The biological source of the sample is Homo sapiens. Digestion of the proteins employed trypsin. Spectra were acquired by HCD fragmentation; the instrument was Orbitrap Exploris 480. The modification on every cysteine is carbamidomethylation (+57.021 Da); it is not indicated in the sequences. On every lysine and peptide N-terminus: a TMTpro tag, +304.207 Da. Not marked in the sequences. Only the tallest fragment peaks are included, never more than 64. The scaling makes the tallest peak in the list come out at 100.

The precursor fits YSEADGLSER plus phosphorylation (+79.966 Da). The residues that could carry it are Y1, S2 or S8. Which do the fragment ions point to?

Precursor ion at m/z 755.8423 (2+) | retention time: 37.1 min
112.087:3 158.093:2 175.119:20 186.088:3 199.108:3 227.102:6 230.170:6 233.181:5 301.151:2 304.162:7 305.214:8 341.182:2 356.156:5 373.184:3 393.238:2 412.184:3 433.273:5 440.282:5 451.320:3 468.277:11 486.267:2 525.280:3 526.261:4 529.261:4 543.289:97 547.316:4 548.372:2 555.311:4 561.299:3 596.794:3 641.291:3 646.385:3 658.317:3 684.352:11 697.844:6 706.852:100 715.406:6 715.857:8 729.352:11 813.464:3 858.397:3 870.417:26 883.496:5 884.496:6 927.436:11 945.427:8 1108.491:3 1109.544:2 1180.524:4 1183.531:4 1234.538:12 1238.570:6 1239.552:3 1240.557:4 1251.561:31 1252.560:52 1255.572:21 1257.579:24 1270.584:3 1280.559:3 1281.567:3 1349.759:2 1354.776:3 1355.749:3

Judged by b3+ at 684.352, b5+ at 870.417 and b6+ at 927.436, the fit is to S8 and not to S2. The ions b1+ at 468.277, b3+ at 684.352 and b5+ at 870.417 fit S8 and not Y1. The modification is assigned to S8: YSEADGLS[Phospho]ER.

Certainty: 99%
Marked peaks: 175.119 y1+ | 304.162 y2+ | 468.277 b1+ | 555.311 b2+ | 684.352 b3+ | 870.417 b5+ | 927.436 b6+ | 158.093 y1-NH3+ | 373.184 y3-H3PO4+ | 486.267 y4-H3PO4+ | 543.289 y5-H3PO4+ | 658.317 y6-H3PO4+ | 729.352 y7-H3PO4+ | 858.397 y8-H3PO4+ | 945.427 y9-H3PO4+ | 1109.544 b8-H3PO4+ | 440.282 a1+ | 706.852 precursor-H3PO4++ | 112.087 R-NH3 immonium | 305.214 intact tag